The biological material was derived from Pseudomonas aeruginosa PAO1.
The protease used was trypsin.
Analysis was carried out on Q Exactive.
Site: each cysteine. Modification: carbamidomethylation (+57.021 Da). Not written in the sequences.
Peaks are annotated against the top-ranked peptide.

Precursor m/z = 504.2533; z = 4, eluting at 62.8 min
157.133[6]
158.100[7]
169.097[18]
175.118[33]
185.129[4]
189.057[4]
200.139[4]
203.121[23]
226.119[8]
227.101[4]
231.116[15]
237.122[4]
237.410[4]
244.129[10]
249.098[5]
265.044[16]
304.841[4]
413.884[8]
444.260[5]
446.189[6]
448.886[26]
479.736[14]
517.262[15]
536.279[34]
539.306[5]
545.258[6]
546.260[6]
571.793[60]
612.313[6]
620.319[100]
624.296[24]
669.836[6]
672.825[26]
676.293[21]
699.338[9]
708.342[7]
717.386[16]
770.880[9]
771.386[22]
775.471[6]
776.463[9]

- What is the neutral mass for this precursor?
  That works out to 2012.984 Da: (m/z − 1.00728) × 4.

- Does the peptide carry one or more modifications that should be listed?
  No reportable modification.

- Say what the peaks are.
  * 175.118 = y1
* 479.736 = y7²⁺
* 536.279 = y8²⁺
* 571.793 = y9²⁺
* 620.319 = y10²⁺
* 413.884 = y10³⁺
* 770.880 = y13²⁺
* 231.116 = b2
* 676.293 = b6
* 539.306 = y4-NH3
* 699.338 = y5-NH3
* 203.121 = a2
* 157.133 = internal AL-CO
* 169.097 = internal PA
* 185.129 = internal AL
* 226.119 = internal PQ
* 244.129 = internal DK
* 446.189 = internal DKSD

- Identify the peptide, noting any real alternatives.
  - MVDKSDVPALQNCPQRR	high, 99%